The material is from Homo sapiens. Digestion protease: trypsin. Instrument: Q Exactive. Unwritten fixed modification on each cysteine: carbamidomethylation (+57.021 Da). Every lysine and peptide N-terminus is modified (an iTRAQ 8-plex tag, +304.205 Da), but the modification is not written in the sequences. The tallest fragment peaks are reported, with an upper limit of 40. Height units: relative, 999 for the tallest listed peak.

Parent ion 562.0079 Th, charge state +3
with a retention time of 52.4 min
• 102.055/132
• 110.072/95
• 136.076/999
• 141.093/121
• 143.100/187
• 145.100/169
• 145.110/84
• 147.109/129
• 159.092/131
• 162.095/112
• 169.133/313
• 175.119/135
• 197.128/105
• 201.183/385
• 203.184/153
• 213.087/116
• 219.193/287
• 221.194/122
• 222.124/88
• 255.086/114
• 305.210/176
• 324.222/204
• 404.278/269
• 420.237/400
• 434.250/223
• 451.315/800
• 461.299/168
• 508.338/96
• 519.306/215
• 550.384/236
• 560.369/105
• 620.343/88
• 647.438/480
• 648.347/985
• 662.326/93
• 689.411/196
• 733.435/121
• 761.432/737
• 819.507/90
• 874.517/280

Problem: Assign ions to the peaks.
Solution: 102.06 = E immonium; 136.08 = Y immonium; 169.13 = int PV-CO; 197.13 = int PV; 305.21 = intact tag; 324.22 = y3^2; 420.24 = b1; 451.32 = y1; 519.31 = b2; 550.38 = y2; 647.44 = y3; 648.35 = b3; 733.44 = a4; 761.43 = b4; 874.52 = b5

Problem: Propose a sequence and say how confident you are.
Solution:
1. DVELLYPVK: 99%

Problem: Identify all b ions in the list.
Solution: b1, b2, b3, b4 and b5.

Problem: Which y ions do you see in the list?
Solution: y1, y2 and y3.

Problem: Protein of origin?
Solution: Epoxide hydrolase 1 (EPHX1, P07099), residues 278 to 286.